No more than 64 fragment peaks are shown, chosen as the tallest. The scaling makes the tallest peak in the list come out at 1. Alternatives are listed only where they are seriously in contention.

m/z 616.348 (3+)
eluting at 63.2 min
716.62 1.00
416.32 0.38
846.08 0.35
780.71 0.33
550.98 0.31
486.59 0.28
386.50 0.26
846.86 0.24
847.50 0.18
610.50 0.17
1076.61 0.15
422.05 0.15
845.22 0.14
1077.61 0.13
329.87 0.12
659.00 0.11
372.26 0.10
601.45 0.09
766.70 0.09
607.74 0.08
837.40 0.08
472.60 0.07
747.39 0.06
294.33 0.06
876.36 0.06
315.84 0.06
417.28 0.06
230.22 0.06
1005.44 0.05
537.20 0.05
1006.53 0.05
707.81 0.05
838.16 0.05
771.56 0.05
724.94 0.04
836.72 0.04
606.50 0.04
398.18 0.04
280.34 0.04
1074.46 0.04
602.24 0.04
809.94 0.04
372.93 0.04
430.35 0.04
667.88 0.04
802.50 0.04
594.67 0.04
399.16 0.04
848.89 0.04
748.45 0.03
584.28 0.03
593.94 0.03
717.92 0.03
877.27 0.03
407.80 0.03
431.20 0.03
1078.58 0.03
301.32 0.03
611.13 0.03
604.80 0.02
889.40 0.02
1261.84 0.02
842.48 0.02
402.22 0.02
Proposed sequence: (tmt)-K(tmt)ALAEEESDQIR 99%
Theoretical neutral mass: 1846.0202 Da; Explained intensity: 60%; Precursor neutral mass: 1846.022 Da
Annotated peaks: b1^2 (294.33) | b2^2 (329.87) | b3^2 (386.50) | y3 (416.32) | y3 iso1 (417.28) | b4^2 (422.05) | b5^2 (486.59) | b6^2 (550.98) | y5-NH3 (601.45) | p-H2O^3 (610.50) | b8^2 (659.00) | b9^2 (716.62) | y6 (747.39) | y6 iso1 (748.45) | b3 (771.56) | b10^2 (780.71) | b4 (842.48) | y7 (876.36) | y7 iso1 (877.27) | y8 (1005.44) | y9 (1076.61) | y9 iso1 (1077.61)

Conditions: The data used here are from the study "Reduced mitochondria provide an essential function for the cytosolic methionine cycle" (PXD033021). organism=Paratrimastix pyriformis. Recorded for this sample: material: cells; tmt channels: differential centrifugation subcellular fractions (LOPIT). The sample was digested using trypsin. Fragmentation by CID; spectra measured on Orbitrap Fusion. Expect fragment mass errors of up to 0.5 m/z.